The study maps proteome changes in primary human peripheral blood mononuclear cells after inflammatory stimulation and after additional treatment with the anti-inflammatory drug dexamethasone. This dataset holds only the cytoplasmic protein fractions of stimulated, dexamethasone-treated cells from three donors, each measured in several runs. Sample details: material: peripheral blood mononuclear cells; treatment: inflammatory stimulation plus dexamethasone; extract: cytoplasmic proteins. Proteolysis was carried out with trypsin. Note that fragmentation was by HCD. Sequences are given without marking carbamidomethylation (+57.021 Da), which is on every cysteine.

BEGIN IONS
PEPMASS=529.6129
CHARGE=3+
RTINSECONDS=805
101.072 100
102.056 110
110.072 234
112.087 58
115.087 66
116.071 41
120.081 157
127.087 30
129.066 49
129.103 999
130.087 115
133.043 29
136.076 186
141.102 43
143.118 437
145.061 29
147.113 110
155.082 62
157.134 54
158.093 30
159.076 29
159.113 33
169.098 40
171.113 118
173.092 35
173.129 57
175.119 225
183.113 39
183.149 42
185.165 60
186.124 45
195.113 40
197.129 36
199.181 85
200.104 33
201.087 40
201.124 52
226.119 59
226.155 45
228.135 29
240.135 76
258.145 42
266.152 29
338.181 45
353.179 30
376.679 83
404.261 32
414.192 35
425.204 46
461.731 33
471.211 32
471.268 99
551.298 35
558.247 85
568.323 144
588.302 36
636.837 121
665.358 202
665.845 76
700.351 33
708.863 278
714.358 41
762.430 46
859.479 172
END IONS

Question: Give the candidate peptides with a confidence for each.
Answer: GLSGPCRPPPPPQAR
Probability: 99%

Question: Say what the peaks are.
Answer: 175.119 -> y1, 471.268 -> y4, 568.323 -> y5, 762.430 -> y7, 859.479 -> y8, 636.837 -> y11++, 708.863 -> y13++, 171.113 -> b2, 258.145 -> b3, 461.731 -> b9++, 158.093 -> y1-NH3, 551.298 -> y5-NH3, 700.351 -> y13-NH3++, 240.135 -> b3-H2O, 143.118 -> a2, 414.192 -> internal-PCR, 471.211 -> internal-GPCR, 101.072 -> imm(Q), 112.087 -> imm(R-NH3), 133.043 -> imm(C(cam))

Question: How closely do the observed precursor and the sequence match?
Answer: +1.3 ppm, based on a calculated m/z of 529.6122.

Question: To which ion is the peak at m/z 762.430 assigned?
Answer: Peak at m/z 762.430, assigned y7: the last 7 residues (PPPPQAR), charge 1+.

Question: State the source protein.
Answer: Serine/threonine-protein kinase 17A (STK17A, Q9UEE5), residues 26 to 40.

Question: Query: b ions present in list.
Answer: b2, b3 and b9.